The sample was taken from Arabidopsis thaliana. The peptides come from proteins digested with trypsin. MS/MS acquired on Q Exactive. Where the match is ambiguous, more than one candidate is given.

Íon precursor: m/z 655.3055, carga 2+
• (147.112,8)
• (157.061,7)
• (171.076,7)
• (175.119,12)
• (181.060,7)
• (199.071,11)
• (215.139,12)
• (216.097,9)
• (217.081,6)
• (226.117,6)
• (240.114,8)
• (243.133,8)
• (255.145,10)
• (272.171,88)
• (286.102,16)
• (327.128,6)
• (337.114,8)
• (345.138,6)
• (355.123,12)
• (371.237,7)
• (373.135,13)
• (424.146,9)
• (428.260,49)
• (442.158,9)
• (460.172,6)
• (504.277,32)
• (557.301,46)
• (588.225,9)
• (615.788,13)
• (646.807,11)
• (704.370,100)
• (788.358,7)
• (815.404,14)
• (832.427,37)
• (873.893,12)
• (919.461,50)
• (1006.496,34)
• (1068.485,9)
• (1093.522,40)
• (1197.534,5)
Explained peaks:
  175.119 y1 +R
  272.171 y2 +P
  371.237 y3 +V
  428.260 y4 +G
  557.301 y5 +E
  704.370 y6 +F
  832.427 y7 +Q
  919.461 y8 +S
  1006.496 y9 +S
  1093.522 y10 +S
  217.081 b2 +ES
  255.145 y2-NH3
  815.404 y7-NH3
  199.071 b2-H2O
  286.102 b3-H2O
  373.135 b4-H2O
  588.225 b6-H2O
  216.097 int SQ
Best candidate: ESSSSQFEGVPR 99%
PTMs: none; Formula: C54H84N16O22; Monoisotopic mass: 1308.5946 Da; Mass error: +1.4 ppm